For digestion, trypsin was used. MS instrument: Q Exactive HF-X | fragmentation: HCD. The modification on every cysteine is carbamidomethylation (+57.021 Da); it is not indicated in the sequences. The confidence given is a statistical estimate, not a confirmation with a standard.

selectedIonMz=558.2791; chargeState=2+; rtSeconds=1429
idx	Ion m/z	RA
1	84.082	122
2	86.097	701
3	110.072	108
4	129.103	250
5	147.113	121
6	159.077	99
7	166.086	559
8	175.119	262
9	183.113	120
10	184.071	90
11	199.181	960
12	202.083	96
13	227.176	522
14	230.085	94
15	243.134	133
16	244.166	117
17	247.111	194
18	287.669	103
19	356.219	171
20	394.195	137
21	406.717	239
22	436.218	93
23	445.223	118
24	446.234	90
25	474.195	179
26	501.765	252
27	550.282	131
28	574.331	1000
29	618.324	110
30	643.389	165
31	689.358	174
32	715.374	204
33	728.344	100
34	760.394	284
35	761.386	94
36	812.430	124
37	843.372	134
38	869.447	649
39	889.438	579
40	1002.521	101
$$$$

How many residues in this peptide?
Number of residues: 11.

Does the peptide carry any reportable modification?
Yes. The peptide carries the following: oxidation on M2.

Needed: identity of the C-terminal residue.
R (arginine).

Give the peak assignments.
mz,ion
175.119,y(1)
618.324,y(6)
715.374,y(7)
812.430,y(8)
406.717,y(8)²⁺
869.447,y(9)
247.111,b(2)
183.113,b(2)-CH4SO

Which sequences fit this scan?
VM(+15.99)GPPPTSGTR, 99%
Further peaks fit a co-eluting peptide: ILEADPSSRK (2+), giving y(1) 147.113, b(2) 227.176, b(3) 356.219, y(5) 574.331, y(6) 689.358, y(7) 760.394, y(8) 889.438, y(9) 1002.521